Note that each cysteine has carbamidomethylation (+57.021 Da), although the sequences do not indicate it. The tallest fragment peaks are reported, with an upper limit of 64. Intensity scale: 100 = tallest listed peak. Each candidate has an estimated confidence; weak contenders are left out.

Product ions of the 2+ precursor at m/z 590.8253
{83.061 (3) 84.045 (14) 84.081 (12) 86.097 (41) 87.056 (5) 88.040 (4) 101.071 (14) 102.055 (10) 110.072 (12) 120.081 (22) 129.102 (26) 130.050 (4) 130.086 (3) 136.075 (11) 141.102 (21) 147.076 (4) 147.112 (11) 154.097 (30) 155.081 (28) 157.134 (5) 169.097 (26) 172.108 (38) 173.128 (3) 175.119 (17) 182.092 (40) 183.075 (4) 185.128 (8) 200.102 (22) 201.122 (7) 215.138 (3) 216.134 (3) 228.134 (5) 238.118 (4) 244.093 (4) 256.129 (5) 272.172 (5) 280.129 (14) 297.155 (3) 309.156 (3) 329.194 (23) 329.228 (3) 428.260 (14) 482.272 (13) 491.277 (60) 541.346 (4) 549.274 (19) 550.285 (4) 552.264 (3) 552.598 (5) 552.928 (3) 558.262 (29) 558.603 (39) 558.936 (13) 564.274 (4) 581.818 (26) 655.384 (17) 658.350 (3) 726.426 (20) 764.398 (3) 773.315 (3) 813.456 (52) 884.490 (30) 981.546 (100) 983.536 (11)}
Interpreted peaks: [(175.119, "y1"), (272.172, "y2"), (329.194, "y3"), (428.260, "y4"), (541.346, "y5"), (655.384, "y6"), (726.426, "y7"), (813.456, "y8"), (884.490, "y9"), (981.546, "y10"), (491.277, "y10^2"), (200.102, "b2"), (297.155, "b3"), (482.272, "y10-18^2"), (182.092, "b2-18"), (183.075, "b2-17"), (280.129, "b3-17"), (101.071, "a1"), (172.108, "a2"), (581.818, "prec-18^2"), (141.102, "int AP-28"), (155.081, "int GP"), (169.097, "int AP"), (228.134, "int NL"), (238.118, "int PAS-18"), (256.129, "int PAS"), (84.045, "Imm-Q-17"), (86.097, "Imm-L/I"), (87.056, "Imm-N")]
Possible peptides:
1. QAPASANLVGPR | almost certain
Modified residues: none; Elemental formula: C50H85N17O16; Calculated mass: 1179.6360 Da; Error: +0.0 ppm; Intensity explained: 67%; Cleavages seen: 10 of 11; Species: Homo sapiens

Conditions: The sample originates from Homo sapiens. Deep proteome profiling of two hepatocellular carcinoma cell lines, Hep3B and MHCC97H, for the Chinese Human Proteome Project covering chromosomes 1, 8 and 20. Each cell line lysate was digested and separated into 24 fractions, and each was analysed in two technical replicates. Recorded for this sample: run type: fraction series; strain: Hep3B; material: cells; health: hepatocellular carcinoma; method: Q Exactive, data-dependent LC-MS/MS; fraction: fraction 2. Acquired with HCD fragmentation.